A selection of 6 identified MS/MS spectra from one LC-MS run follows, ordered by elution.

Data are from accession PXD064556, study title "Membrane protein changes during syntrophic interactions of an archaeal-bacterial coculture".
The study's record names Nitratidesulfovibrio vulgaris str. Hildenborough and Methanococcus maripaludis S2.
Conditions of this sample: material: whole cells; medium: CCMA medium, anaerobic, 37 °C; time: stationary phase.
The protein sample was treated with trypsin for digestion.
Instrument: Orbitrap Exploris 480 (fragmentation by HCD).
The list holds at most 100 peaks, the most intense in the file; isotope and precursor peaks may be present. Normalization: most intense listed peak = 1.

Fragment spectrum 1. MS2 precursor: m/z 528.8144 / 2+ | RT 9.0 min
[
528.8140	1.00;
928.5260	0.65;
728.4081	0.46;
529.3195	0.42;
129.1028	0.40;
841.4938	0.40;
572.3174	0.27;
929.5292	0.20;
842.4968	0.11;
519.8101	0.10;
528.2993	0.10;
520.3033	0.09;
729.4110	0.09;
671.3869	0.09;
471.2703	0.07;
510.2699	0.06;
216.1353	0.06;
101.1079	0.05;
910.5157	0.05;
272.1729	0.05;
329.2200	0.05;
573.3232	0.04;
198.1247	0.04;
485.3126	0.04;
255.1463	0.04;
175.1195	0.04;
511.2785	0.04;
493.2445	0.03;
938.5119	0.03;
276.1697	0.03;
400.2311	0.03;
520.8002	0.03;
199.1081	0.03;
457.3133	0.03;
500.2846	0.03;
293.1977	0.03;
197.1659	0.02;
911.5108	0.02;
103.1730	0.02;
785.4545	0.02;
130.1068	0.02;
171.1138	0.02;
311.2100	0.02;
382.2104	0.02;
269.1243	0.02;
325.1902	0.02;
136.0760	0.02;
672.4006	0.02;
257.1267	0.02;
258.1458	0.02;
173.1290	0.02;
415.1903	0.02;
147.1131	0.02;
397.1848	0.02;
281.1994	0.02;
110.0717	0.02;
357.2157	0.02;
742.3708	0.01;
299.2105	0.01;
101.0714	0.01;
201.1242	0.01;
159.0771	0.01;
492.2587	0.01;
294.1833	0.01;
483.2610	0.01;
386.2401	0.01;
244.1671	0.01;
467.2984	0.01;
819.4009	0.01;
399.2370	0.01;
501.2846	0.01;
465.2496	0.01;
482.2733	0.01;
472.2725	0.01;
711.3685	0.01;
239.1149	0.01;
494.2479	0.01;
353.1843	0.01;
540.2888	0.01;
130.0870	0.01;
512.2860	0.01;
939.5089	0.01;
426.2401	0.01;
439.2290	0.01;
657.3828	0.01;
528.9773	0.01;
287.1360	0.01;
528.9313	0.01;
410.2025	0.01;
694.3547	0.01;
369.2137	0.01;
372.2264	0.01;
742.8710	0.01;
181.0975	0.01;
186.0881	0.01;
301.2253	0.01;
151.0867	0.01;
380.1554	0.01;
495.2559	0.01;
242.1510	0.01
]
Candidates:
  KSLGVTAQPR (99%)
Theoretical neutral mass: 1055.6087 Da | Precursor error: +5.2 ppm | Backbone bonds with an ion: 9 of 9 | Observed mass: 1055.614 Da
Assigned peaks: 101.0714: immonium Q, 101.1079: a1, 171.1138: int LG, 173.1290: int SL-CO, 175.1195: y1, 198.1247: b2-H2O, 199.1081: b2-NH3, 201.1242: int SL, 216.1353: b2, 255.1463: y2-NH3, 258.1458: int SLG, 272.1729: y2, 301.2253: a3, 311.2100: b3-H2O, 329.2200: b3, 357.2157: int SLGV, 369.2137: b4-NH3, 386.2401: b4, 400.2311: y3, 457.3133: a5, 467.2984: b5-H2O, 471.2703: y4, 472.2725: y4 iso1, 485.3126: b5, 519.8101: p-H2O++, 520.3033: p-NH3++, 520.8002: p-NH3++ iso1, 528.8140: p++, 529.3195: p++ iso1, 572.3174: y5, 573.3232: y5 iso1, 671.3869: y6, 728.4081: y7, 729.4110: y7 iso1, 785.4545: b8, 841.4938: y8, 842.4968: y8 iso1, 910.5157: y9-H2O, 911.5108: y9-H2O iso1, 928.5260: y9, 929.5292: y9 iso1

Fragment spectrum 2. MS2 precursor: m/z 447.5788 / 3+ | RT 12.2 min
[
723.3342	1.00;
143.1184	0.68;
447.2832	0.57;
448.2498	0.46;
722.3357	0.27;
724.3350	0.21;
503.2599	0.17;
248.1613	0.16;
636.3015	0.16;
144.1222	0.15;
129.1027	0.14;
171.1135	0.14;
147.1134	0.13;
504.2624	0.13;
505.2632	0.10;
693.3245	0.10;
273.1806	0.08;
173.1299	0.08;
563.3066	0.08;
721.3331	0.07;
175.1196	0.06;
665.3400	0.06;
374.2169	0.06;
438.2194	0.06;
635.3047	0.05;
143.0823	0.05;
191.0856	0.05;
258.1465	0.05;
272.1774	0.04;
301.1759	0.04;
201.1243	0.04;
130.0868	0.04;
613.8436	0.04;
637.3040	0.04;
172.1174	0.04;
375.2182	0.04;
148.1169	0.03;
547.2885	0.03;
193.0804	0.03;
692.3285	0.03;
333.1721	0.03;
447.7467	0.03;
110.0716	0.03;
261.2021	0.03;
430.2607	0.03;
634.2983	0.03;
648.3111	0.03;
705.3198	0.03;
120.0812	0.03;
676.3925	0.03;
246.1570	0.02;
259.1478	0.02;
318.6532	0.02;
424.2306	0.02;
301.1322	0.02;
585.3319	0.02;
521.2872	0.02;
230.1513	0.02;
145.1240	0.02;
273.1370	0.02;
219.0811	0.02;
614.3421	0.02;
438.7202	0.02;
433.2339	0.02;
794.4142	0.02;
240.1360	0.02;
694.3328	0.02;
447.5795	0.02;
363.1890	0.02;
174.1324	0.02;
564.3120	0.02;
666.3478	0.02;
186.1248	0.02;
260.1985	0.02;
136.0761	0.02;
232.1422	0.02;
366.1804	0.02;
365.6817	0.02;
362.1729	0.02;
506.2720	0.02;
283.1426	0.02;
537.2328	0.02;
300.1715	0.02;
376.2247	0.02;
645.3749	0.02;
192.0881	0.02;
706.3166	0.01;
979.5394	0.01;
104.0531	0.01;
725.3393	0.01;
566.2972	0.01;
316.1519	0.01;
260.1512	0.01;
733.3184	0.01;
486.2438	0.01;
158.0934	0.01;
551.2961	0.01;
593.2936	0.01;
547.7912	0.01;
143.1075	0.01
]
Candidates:
  NGKIDHISIDTK (99%)
Theoretical neutral mass: 1339.7096 Da | Precursor error: +3.7 ppm | Backbone bonds with an ion: 9 of 11 | Observed mass: 1339.715 Da
Assigned peaks: 110.0716: immonium H, 129.1027: y1-H2O, 130.0868: y1-NH3, 147.1134: y1, 148.1169: y1 iso1, 230.1513: y2-H2O, 248.1613: y2, 272.1774: a3, 283.1426: b3-NH3, 300.1715: b3, 333.1721: b6++, 363.1890: y3, 424.2306: b8-H2O++, 433.2339: b8++, 447.5795: p+++, 521.2872: y9++, 547.2885: b10++, 547.7912: b10++ iso1, 563.3066: y5, 564.3120: y5 iso1, 585.3319: y10++, 613.8436: y11++, 614.3421: y11++ iso1, 648.3111: b6-NH3, 665.3400: b6, 666.3478: b6 iso1, 676.3925: y6

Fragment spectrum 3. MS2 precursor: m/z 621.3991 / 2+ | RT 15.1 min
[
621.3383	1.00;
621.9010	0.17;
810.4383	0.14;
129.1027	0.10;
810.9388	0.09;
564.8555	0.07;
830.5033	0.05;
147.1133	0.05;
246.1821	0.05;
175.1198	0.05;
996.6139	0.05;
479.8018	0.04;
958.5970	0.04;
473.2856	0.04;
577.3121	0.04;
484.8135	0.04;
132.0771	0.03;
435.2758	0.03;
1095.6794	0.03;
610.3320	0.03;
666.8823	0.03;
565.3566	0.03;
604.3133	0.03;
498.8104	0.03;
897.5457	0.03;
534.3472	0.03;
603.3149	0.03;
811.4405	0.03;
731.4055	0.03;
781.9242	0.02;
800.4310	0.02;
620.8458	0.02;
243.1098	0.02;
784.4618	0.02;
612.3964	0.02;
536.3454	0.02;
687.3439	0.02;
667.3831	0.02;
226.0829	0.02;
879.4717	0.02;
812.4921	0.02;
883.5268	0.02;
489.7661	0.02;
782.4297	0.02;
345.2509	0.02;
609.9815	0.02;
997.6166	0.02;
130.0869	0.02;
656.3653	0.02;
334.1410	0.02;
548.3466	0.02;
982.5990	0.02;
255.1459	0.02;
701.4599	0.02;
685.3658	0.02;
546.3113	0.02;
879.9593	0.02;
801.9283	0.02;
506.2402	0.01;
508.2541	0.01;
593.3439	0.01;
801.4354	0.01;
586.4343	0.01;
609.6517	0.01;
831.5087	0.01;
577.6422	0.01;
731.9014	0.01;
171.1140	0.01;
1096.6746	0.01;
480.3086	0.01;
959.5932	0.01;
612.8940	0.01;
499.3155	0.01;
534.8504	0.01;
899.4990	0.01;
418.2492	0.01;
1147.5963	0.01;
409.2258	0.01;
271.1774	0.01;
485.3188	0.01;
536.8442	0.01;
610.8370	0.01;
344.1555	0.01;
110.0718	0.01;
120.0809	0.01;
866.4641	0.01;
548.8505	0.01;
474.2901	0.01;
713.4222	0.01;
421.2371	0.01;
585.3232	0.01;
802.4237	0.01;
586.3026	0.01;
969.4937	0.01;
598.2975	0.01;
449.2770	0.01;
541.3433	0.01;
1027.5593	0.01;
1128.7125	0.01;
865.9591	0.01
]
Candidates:
  IGIKEDKIVVK (99%)
Theoretical neutral mass: 1240.7755 Da | Precursor error: +6.6 ppm | Backbone bonds with an ion: 10 of 10 | Observed mass: 1240.784 Da
Assigned peaks: 129.1027: y1-H2O, 130.0869: y1-NH3, 147.1133: y1, 171.1140: b2, 246.1821: y2, 345.2509: y3, 449.2770: b8++, 479.8018: y8++, 498.8104: b9++, 499.3155: b9++ iso1, 536.3454: y9++, 536.8442: y9++ iso1, 541.3433: b5, 548.3466: b10++, 548.8505: b10++ iso1, 564.8555: y10++, 565.3566: y10++ iso1, 586.4343: y5, 612.3964: p-H2O++, 612.8940: p-H2O++ iso1, 656.3653: b6, 701.4599: y6, 784.4618: b7, 812.4921: y7-H2O, 830.5033: y7, 831.5087: y7 iso1, 897.5457: b8, 958.5970: y8, 959.5932: y8 iso1, 996.6139: b9, 997.6166: b9 iso1, 1095.6794: b10, 1096.6746: b10 iso1, 1128.7125: y10
Likely interfering peptide: SQQVIGVDGSPR/2 at m/z 621.83, with 175.1198: y1, 344.1555: b3, 687.3439: y7, 800.4310: y8, 899.4990: y9, 1027.5593: y10

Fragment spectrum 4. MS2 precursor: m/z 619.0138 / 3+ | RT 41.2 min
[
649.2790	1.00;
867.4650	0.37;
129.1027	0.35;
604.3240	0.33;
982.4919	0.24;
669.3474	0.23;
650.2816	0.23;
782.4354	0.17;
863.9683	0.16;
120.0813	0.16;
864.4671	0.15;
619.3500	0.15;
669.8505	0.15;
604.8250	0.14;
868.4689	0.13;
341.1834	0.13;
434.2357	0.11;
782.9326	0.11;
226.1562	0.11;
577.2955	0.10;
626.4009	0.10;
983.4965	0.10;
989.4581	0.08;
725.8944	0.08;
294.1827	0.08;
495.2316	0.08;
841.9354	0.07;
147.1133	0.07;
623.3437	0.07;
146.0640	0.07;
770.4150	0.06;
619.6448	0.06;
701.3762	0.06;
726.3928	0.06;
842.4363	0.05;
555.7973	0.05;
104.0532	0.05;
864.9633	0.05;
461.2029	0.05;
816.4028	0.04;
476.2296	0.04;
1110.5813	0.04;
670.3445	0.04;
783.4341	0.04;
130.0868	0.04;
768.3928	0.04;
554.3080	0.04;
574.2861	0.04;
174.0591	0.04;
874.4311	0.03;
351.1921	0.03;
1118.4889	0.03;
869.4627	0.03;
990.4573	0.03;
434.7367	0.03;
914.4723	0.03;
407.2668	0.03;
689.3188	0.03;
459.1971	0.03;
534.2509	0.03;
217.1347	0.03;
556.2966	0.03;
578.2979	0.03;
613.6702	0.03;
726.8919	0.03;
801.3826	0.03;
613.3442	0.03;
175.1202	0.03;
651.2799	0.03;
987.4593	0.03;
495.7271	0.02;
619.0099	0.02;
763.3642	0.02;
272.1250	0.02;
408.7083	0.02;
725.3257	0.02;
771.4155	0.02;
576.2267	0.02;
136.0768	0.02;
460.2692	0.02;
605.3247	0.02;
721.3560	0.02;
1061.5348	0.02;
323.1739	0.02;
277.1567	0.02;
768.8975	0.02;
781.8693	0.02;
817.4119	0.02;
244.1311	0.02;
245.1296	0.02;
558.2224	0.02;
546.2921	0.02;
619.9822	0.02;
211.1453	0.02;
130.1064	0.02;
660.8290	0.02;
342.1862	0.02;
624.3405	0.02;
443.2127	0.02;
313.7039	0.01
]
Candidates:
  KYIIPLLEYFDRER (99%)
Theoretical neutral mass: 1854.0040 Da | Precursor error: +8.4 ppm | Backbone bonds with an ion: 7 of 13 | Observed mass: 1854.020 Da
Assigned peaks: 120.0813: immonium F, 136.0768: immonium Y, 175.1202: y1, 443.2127: y6++, 460.2692: y3, 613.3442: p-NH3+++, 619.0099: p+++, 660.8290: y10-NH3++, 669.3474: y10++, 669.8505: y10++ iso1, 725.8944: y11++, 726.3928: y11++ iso1, 726.8919: y11++ iso2, 782.4354: y12++, 782.9326: y12++ iso1, 783.4341: y12++ iso2, 863.9683: y13++, 864.4671: y13++ iso1, 864.9633: y13++ iso2

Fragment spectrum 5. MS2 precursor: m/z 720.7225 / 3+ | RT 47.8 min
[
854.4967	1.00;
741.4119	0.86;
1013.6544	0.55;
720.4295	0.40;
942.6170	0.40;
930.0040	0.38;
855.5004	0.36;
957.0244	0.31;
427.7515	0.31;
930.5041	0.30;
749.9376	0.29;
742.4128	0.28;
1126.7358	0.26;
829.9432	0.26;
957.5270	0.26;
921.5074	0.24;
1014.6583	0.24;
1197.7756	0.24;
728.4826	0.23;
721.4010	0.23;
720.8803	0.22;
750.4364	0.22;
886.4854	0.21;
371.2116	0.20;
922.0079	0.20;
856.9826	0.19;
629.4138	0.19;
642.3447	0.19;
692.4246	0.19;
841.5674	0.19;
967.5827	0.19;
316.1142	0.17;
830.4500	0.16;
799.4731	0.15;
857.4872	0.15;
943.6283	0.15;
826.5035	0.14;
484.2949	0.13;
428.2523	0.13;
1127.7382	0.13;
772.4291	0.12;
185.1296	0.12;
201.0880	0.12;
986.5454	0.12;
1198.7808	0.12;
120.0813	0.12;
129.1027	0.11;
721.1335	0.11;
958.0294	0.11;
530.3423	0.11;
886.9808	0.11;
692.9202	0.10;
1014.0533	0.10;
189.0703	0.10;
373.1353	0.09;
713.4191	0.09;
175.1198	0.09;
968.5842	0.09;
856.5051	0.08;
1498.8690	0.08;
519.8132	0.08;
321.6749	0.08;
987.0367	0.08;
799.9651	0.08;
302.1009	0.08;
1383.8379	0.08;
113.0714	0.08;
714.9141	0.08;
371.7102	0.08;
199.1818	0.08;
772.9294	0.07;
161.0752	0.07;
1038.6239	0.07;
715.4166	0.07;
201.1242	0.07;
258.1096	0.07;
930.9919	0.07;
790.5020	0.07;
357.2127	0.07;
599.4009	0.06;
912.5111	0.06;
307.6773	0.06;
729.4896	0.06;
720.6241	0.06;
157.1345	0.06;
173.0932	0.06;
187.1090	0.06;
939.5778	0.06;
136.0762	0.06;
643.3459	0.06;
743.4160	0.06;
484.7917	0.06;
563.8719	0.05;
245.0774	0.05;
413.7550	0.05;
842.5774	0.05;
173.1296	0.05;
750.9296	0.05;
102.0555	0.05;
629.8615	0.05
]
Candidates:
  GMLSLDDAVTALDVLRVESR (90%)
Theoretical neutral mass: 2159.1256 Da | Precursor error: +9.3 ppm | Backbone bonds with an ion: 8 of 19 | Observed mass: 2159.146 Da
Assigned peaks: 102.0555: immonium E, 161.0752: a2, 175.1198: y1, 189.0703: b2, 629.8615: y11++, 714.9141: y13++, 715.4166: y13++ iso1, 772.4291: y14++, 772.9294: y14++ iso1, 829.9432: y15++, 830.4500: y15++ iso1, 886.4854: y16++, 886.9808: y16++ iso1, 930.0040: y17++, 930.5041: y17++ iso1, 986.5454: y18++
Likely interfering peptide: M(+15.99)QRPLVIIAEDVDGEALATLVVNKLR/4 at m/z 720.66, with 530.3423: y4, 629.4138: y5, 642.3447: b5, 728.4826: y6, 741.4119: b6, 841.5674: y7, 854.4967: b7, 942.6170: y8, 967.5827: b8, 1013.6544: y9, 1038.6239: b9, 1126.7358: y10, 1197.7756: y11, 1383.8379: y13, 1498.8690: y14

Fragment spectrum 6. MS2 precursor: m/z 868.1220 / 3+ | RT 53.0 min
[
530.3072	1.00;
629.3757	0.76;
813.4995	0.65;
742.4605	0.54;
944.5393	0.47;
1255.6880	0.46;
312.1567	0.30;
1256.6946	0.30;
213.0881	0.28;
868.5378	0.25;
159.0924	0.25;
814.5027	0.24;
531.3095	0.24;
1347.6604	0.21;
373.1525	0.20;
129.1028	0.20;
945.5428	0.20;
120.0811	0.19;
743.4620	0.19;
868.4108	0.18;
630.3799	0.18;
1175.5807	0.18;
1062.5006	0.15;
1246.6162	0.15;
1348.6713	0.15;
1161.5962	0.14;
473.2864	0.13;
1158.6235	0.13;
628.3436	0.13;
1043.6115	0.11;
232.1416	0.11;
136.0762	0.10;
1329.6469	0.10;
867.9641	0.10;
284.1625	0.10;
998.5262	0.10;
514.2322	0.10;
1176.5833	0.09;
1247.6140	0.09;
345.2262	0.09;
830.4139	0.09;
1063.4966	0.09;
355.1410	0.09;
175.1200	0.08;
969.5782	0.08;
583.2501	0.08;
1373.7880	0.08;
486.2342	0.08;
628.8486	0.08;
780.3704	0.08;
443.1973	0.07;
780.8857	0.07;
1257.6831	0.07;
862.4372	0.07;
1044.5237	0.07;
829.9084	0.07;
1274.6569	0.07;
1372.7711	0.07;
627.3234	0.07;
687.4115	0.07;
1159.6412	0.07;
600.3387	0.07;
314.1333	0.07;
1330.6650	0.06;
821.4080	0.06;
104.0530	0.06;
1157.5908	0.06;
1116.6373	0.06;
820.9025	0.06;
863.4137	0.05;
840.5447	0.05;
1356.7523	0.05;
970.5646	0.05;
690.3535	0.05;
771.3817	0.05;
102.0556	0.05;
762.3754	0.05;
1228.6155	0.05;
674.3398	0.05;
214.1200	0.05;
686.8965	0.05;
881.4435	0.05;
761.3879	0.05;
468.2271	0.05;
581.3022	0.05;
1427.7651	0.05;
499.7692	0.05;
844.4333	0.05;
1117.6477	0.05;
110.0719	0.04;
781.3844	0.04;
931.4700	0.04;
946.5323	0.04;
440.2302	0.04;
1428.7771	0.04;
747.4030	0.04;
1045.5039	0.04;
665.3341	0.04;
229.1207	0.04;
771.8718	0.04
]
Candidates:
  EGWLDFDKAIATPDVMALVGQIGR (99%)
Theoretical neutral mass: 2601.3261 Da | Precursor error: +6.9 ppm | Backbone bonds with an ion: 17 of 23 | Observed mass: 2601.344 Da
Assigned peaks: 102.0556: a1, 104.0530: immonium M, 120.0811: immonium F, 159.0924: immonium W, 175.1200: y1, 213.0881: int PD, 229.1207: int LD, 232.1416: y2, 312.1567: int PDV, 345.2262: y3, 355.1410: b3-H2O, 373.1525: b3, 443.1973: int PDVM, 468.2271: b4-H2O, 473.2864: y4, 486.2342: b4, 514.2322: int PDVMA, 530.3072: y5, 531.3095: y5 iso1, 583.2501: b5-H2O, 627.3234: int PDVMAL, 628.3436: y12++, 628.8486: y12++ iso1, 629.3757: y6, 630.3799: y6 iso1, 665.3341: b12-H2O++, 674.3398: b12++, 742.4605: y7, 743.4620: y7 iso1, 771.3817: b14-H2O++, 771.8718: b14-NH3++, 780.3704: b14++, 813.4995: y8, 814.5027: y8 iso1, 820.9025: b15-H2O++, 821.4080: b15-NH3++, 829.9084: b15++, 830.4139: b15++ iso1, 862.4372: p-NH3+++, 944.5393: y9, 945.5428: y9 iso1, 1043.6115: y10, 1062.5006: b9, 1063.4966: b9 iso1, 1158.6235: y11, 1175.5807: b10, 1176.5833: b10 iso1, 1228.6155: b11-H2O, 1246.6162: b11, 1247.6140: b11 iso1, 1255.6880: y12, 1256.6946: y12 iso1, 1329.6469: b12-H2O, 1347.6604: b12, 1348.6713: b12 iso1, 1356.7523: y13, 1427.7651: y14, 1428.7771: y14 iso1